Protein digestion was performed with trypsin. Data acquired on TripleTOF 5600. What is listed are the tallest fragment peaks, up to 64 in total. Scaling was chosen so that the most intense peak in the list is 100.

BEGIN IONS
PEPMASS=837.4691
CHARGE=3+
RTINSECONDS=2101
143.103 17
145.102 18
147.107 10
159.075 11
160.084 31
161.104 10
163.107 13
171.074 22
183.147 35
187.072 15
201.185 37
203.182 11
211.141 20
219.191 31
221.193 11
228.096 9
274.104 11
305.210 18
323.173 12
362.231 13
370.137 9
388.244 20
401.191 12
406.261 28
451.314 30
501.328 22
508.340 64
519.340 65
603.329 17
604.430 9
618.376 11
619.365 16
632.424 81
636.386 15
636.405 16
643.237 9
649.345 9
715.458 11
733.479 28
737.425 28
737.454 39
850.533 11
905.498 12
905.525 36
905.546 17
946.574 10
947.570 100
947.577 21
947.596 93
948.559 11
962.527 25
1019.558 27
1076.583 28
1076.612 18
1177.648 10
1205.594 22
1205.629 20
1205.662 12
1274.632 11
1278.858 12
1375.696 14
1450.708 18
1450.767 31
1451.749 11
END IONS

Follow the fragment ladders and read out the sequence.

The precursor ion (m/z 837.4691, charge 3+) has a neutral mass of 2509.385 Da.

Take water plus a proton (19.018) as the start and read the y series from the C-terminus:
y1 451.314: +432.296 = K(+304.21)
y2 508.340: +57.026 = G
y3 636.405: +128.065 = Q
y4 737.454: +101.049 = T
y5 850.533: +113.079 = L/I
y6 947.577: +97.044 = P
Beyond the last y ion, up to the whole peptide (MH+): 1562.82 = unidentified residues

b ladder, read from the N-terminal end, beginning with a proton (1.007):
b1 406.261: +405.254 = T with the terminal +304.21
b2 519.340: +113.079 = L/I
b3 632.424: +113.084 = L/I
b4 733.479: +101.055 = T
b6 905.525: +172.046 = a gap that may be D + G (this step gives no order)
b(n) 1019.558: +114.033 = a mass that would fit N, or G + G
b(n) 1076.583: +57.025 = G
b(n) 1205.629: +129.046 = E

b 1205.629 plus y 947.577 differs from the neutral mass plus two protons by 358.19 = unidentified residues

These singly charged ions give only part of the sequence: (itraq8)-TLLT[gap 172.046][gap 114.033]GE[gap 358.19]PLTQGK(itraq8). Read L as L or I.

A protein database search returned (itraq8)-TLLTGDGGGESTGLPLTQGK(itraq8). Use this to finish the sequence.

172.046 Da is GD, whose residues add up to 172.048.
114.033 Da is GG, whose residues add up to 114.043.
358.19 Da is STGL, whose residues add up to 358.185.
The peptide's calculated mass is 2509.385 Da.

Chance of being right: 99%
Peak assignments: int(TG) at 159.075 | int(LP-CO) at 183.147 | int(GE) at 187.072 | int(LP) at 211.141 | int(TGD) at 274.104 | cleaved tag at 305.210 | b(1) at 406.261 | y(1) at 451.314 | b(2)-H2O at 501.328 | y(2) at 508.340 | b(2) at 519.340 | a(3) at 604.430 | y(3)-NH3 at 619.365 | b(3) at 632.424 | y(3) at 636.405 | b(4)-H2O at 715.458 | b(4) at 733.479 | y(12)-H2O 2+ at 737.425 | y(4) at 737.454 | y(5) at 850.533 | b(6) at 905.525 | y(6) at 947.577 | b(8) at 1019.558 | b(9) at 1076.583 | b(10) at 1205.629 | b(11)-H2O at 1274.632 | b(12)-H2O at 1375.696 | b(13) at 1450.708